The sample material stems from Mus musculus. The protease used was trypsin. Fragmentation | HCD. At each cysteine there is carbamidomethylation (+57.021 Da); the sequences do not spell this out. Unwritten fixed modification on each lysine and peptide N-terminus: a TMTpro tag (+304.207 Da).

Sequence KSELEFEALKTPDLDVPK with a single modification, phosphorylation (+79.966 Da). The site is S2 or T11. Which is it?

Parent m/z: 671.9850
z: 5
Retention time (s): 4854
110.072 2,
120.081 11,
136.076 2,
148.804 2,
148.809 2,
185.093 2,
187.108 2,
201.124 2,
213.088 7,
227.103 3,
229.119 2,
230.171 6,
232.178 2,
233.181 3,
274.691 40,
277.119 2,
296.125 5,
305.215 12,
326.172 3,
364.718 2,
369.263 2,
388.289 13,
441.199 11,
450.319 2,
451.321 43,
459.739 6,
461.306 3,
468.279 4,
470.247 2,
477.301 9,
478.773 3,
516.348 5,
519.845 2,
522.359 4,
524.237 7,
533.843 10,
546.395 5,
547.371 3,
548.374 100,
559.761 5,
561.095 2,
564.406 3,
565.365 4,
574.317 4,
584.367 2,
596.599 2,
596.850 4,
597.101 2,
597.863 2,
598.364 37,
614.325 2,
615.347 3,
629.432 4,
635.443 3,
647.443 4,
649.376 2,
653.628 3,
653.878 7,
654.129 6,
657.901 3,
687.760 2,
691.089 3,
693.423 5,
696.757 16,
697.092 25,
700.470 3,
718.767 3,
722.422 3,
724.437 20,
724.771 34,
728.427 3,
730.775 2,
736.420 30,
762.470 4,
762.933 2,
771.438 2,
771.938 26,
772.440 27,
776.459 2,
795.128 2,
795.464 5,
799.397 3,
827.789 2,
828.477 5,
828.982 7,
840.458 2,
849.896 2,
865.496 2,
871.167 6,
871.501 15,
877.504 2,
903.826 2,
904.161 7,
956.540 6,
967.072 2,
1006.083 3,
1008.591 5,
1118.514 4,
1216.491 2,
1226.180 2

It sits on T11: KSELEFEALKT(ph)PDLDVPK. b5²⁺ at 598.364, b7²⁺ at 736.420 and b8²⁺ at 771.938 will fit T11 but will not fit S2.

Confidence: confident, 99%
Peaks accounted for: 120.081: immonium F | 185.093: internal-PD-CO | 201.124: internal-DL-CO | 213.088: internal-PD | 229.119: internal-DL | 274.691: y2²⁺ | 277.119: internal-EF | 305.215: whole tag | 326.172: internal-PDL | 369.263: b1²⁺ | 441.199: internal-PDLD | 451.321: y1 | 477.301: b3²⁺ | 533.843: b4²⁺ | 546.395: internal-LK | 548.374: y2 | 598.364: b5²⁺ | 614.325: internal-KT(ph) | 629.432: y3-H2O | 647.443: y3 | 696.757: b10³⁺ | 697.092: b10³⁺ iso1 | 736.420: b7²⁺ | 762.470: y4 | 762.933: b8-H2O²⁺ | 771.938: b8²⁺ | 772.440: b8²⁺ iso1 | 827.789: b13³⁺ | 828.477: b9²⁺ | 828.982: b9²⁺ iso1 | 903.826: b15³⁺ | 904.161: b15³⁺ iso1